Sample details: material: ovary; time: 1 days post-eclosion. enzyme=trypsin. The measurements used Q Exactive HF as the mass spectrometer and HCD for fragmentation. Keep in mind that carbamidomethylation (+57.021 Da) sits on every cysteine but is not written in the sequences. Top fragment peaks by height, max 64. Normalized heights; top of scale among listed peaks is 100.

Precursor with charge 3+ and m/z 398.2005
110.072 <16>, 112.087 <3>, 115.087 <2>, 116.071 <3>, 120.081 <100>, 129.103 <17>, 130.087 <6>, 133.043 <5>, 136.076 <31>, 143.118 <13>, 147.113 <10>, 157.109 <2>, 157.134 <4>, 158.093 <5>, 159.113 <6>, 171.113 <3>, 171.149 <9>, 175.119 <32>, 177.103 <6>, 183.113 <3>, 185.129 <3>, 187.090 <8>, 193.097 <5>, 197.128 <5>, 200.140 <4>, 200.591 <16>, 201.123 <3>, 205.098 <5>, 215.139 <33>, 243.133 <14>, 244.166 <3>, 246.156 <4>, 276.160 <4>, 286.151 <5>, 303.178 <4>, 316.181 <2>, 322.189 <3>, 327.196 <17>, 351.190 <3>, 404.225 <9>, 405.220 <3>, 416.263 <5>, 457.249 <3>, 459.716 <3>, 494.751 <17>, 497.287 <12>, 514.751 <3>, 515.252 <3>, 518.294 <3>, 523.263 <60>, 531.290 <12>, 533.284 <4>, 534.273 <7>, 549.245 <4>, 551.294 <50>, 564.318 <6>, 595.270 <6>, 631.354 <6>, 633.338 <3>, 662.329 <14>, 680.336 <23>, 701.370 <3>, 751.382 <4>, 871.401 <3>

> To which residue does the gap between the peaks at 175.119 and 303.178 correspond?
Observed difference: 128.059. Matching residue: glutamine (Q). Residue mass: 128.059.

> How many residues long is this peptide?
Its length is 10 residues.

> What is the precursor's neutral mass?
From (m/z − 1.00728) × 3 we get 1191.580 Da.

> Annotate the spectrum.
175.12 is y1; 303.18 is y2; 497.29 is y4; 327.20 is y5^2+; 494.75 is y8^2+; 523.26 is y9^2+; 205.10 is b2; 157.11 is y1-H2O; 158.09 is y1-NH3; 286.15 is y2-NH3; 751.38 is y6-NH3; 514.75 is y9-NH3^2+; 177.10 is a2; 112.09 is R-NH3 immonium; 120.08 is F immonium; 136.08 is Y immonium; 515.25 is y9-NH3^2+ 13C

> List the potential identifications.
FGGYDRPPQR (confidence 99%)

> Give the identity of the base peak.
m/z: 120.081 | Ion: F immonium | Description: the immonium ion of phenylalanine

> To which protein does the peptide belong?
RRM domain-containing protein (GEV33_007274, A0A8J6LB88), residues 1074 to 1083.

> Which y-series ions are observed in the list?
y1, y2, y4, y5, y8 and y9.